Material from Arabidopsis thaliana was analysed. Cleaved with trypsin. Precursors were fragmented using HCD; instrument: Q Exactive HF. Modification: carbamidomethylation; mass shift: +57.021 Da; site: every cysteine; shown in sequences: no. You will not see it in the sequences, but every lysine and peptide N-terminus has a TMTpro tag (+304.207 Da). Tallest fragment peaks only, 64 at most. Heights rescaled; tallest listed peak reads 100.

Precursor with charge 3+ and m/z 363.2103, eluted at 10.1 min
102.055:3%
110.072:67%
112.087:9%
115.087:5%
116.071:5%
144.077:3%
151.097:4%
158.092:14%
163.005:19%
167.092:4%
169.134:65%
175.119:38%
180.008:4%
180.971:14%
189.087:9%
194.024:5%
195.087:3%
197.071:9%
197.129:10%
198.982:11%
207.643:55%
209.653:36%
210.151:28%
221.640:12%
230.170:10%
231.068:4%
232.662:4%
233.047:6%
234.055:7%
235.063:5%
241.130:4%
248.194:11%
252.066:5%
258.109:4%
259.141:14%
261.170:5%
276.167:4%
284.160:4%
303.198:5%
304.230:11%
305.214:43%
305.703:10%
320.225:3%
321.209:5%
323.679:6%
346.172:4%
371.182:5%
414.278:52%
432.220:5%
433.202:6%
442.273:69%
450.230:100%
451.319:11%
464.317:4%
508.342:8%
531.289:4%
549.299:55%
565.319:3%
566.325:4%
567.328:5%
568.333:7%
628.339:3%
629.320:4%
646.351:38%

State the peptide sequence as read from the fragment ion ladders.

In neutral form, the 3+ precursor at m/z 363.2103 has a mass of 1086.609 Da.

Starting from water plus a proton (19.018), the y series reads from the C-terminus:
y1 175.119: +156.101 = R
y2 276.167: +101.048 = T
y4 450.230: +174.063 = a gap consistent with S + S
y5 549.299: +99.069 = V
y6 646.351: +97.052 = P
Interval from the last y ion to the full peptide (MH+): 441.27 = H with the terminal +304.21

What the steps support is HPV[174.063 Da]TR; they leave the rest open.

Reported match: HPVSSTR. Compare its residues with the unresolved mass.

The gap of 174.063 is SS, calculated 174.064.
Its calculated mass is 1086.611 Da, and the precursor gives 1086.609.

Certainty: firm
Ions assigned: 110.07 (imm(H)); 112.09 (imm(R-NH3)); 158.09 (y1-NH3); 169.13 (internal PV-CO); 175.12 (y1); 189.09 (internal ST); 197.13 (internal PV); 221.64 (b1 2+); 259.14 (y2-NH3); 276.17 (y2); 284.16 (internal PVS); 305.21 (intact tag); 323.68 (y6 2+); 346.17 (y3-NH3); 414.28 (a1); 432.22 (y4-H2O); 433.20 (y4-NH3); 442.27 (b1); 450.23 (y4); 531.29 (y5-H2O); 549.30 (y5); 628.34 (y6-H2O); 629.32 (y6-NH3); 646.35 (y6)